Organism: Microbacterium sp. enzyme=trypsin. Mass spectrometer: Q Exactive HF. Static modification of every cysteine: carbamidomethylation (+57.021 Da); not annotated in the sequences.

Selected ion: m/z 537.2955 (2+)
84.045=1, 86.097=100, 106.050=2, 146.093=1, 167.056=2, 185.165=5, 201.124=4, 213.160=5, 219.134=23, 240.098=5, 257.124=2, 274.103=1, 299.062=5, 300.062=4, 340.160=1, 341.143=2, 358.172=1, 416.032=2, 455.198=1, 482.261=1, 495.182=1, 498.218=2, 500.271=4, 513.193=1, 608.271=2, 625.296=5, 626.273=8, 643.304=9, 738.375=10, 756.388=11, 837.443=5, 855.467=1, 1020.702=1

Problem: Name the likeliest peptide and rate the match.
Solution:
* QQTN[Deamidated]GLLVLS (good)

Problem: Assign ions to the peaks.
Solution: imm(Q-NH3) = 84.045, imm(L/I) = 86.097, y1 = 106.050, int. LV-CO = 185.165, y2-H2O = 201.124, int. LV = 213.160, y2 = 219.134, b2-NH3 = 240.098, b2 = 257.124, int. TN[Deamidated]G = 274.103, b3-H2O = 340.160, b3-NH3 = 341.143, b3 = 358.172, b5-NH3 = 513.193, b6-H2O = 625.296, b6-NH3 = 626.273, b6 = 643.304, b7-H2O = 738.375, b7 = 756.388, b8-H2O = 837.443

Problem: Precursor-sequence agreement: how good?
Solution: Since the calculated m/z is 537.2955, the error works out to 0.0 ppm.

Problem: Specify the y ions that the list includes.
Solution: y1 and y2.